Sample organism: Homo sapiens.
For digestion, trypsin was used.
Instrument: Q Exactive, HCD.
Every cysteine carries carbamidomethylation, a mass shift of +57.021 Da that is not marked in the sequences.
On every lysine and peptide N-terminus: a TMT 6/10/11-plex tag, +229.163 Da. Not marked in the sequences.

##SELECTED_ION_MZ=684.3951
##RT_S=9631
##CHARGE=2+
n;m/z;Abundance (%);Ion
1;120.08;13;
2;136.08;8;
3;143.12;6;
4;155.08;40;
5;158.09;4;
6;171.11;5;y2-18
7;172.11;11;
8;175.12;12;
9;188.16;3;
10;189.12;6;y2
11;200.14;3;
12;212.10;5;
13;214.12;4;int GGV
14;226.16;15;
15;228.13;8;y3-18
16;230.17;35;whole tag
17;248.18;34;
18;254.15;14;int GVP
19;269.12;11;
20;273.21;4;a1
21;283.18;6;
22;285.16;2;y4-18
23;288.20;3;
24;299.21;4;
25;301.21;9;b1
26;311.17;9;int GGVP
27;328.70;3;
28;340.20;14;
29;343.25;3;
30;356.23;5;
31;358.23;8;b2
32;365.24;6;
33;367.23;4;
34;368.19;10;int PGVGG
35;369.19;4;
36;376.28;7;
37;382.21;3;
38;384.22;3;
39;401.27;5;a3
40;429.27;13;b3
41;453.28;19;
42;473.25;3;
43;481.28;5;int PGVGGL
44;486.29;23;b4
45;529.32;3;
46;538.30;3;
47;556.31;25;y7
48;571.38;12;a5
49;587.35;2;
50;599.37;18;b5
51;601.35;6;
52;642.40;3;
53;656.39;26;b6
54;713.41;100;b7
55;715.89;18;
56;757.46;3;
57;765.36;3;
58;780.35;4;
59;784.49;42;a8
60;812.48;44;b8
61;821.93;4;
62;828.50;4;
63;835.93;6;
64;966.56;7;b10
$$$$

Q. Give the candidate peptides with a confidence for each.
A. AGAGLGGVPGVGGLG
ID confidence: near certain, 99%

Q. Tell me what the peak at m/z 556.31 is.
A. Peak m/z 556.31 -> y7: the last 7 residues (PGVGGLG), charge 1+.

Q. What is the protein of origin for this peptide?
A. Elastin (ELN, P15502), residues 108 to 122.

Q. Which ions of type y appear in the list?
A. y2 and y7.